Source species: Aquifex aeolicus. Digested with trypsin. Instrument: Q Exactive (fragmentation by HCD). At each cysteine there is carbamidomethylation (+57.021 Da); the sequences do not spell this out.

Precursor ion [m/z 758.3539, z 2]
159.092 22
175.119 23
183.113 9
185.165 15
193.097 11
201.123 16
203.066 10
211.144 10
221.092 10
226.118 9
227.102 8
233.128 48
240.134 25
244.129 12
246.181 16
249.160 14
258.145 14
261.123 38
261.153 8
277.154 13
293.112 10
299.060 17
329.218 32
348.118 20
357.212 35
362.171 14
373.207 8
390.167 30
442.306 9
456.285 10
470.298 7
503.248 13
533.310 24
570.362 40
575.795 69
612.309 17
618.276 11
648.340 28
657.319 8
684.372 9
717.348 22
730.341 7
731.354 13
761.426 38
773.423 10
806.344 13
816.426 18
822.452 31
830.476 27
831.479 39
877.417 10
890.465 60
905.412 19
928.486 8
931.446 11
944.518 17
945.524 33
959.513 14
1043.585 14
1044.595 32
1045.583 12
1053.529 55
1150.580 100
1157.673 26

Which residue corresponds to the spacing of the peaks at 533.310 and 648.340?
The gap equals 115.030 and corresponds to aspartate (D), which has a residue mass of 115.027.

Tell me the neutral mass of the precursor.
Taking the proton mass 1.00728 off the m/z and then multiplying by 2 gives 1514.693 Da.

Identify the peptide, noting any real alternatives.
DSYPYEIDGMVVK
Probability: 0.99
Other contenders: n/a

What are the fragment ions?
* 203.07 = b2
* 246.18 = y2
* 348.12 = b3-H2O
* 390.17 = int(PYE)
* 503.25 = int(PYEI)
* 533.31 = y5
* 575.80 = y10^2+
* 618.28 = int(PYEID)
* 648.34 = y6
* 657.32 = y11^2+
* 761.43 = y7
* 890.47 = y8
* 1053.53 = y9
* 1150.58 = y10
Probably mixed in: LSGVIVNPYPLVNK [z=2] - b2 201.12, b3 258.15, b4 357.21, b5 470.30, y5 570.36, y7 830.48, y8 944.52, y9 1043.59